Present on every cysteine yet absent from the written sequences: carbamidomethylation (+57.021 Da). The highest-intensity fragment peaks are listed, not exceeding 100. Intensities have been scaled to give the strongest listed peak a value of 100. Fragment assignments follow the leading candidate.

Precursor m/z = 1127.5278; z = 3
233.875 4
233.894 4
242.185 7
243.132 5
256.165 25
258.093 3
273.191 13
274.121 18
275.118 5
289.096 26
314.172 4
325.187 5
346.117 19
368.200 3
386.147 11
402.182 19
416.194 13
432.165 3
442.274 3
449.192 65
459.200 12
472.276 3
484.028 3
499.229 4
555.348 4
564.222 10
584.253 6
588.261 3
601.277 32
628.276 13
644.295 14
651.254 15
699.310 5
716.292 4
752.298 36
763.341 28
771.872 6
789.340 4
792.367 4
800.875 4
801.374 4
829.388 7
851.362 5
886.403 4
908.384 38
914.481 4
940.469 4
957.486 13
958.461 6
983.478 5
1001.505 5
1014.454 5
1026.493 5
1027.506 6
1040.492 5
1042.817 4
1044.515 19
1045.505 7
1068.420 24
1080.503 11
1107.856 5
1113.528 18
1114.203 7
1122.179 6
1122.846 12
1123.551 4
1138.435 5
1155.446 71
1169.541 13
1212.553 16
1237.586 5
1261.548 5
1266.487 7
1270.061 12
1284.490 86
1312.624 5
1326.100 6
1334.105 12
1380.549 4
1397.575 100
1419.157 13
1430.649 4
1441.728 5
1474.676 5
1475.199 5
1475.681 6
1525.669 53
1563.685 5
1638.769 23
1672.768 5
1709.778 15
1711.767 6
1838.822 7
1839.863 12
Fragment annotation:
1397.575 → y(12)
1284.490 → y(11)
1155.446 → y(10)
449.192 → y(3)
1525.669 → y(13)
908.384 → y(8)
752.298 → y(6)
601.277 → b(5)
763.341 → y(13) 2+
289.096 → int. CQ
256.165 → b(2)
1068.420 → y(9)
1638.769 → y(14)
402.182 → int. LCQ
1044.515 → b(9)
346.117 → int. CQG
274.121 → int. LC
1212.553 → y(21) 2+
1709.778 → y(15)
651.254 → y(5)
416.194 → b(3)
628.276 → int. PCQLE
957.486 → b(8)
1419.157 → y(25) 2+
1270.061 → y(22) 2+
459.200 → int. LCQG
1334.105 → y(23) 2+
386.147 → int. PCQ
564.222 → y(4)
242.185 → int. LK
1266.487 → y(11)-H2O
1838.822 → y(16)
584.253 → b(5)-NH3
771.872 → b(13) 2+
851.362 → y(7)
243.132 → int. LE
1474.676 → y(26)-NH3 2+
699.310 → int. PCQLEA
1040.492 → y(18) 2+
1138.435 → y(10)-NH3
1261.548 → y(22)-NH3 2+
1026.493 → b(9)-H2O
314.172 → int. LEA
1380.549 → y(12)-NH3
499.229 → int. PCQL
940.469 → b(8)-NH3
1123.551 → b(10)-H2O
432.165 → y(3)-NH3
Putative IDs:
  (carb)-VLCQGLKDSPCQLEALKLESCGVTSDNCR, very high, 99%
PTMs: carbamylation on the N-terminus
Chemical formula: C136H230N42O50S4
Calculated monoisotopic mass: 3379.5629 Da
Precursor mass error: -0.4 ppm
Bonds covered: 23 of 28
Protein: Ribonuclease inhibitor (RNH1, P13489)
Species: Homo sapiens
Stretches of unproven order: V1-L2, P10-C11, Q12-L13, N27-R29

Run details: Biological source: Homo sapiens. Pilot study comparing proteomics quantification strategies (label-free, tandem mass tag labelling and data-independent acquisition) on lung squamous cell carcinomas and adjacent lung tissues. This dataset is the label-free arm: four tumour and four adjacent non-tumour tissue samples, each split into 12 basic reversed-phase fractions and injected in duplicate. The sample: material: lung tissue; clinical group: lung squamous cell carcinoma tumor; method: label-free LC-MS/MS, Q Exactive, basic reversed-phase fractionation; fraction: bRPLC fraction 03. The protein sample was treated with trypsin for digestion. Precursors were fragmented using HCD.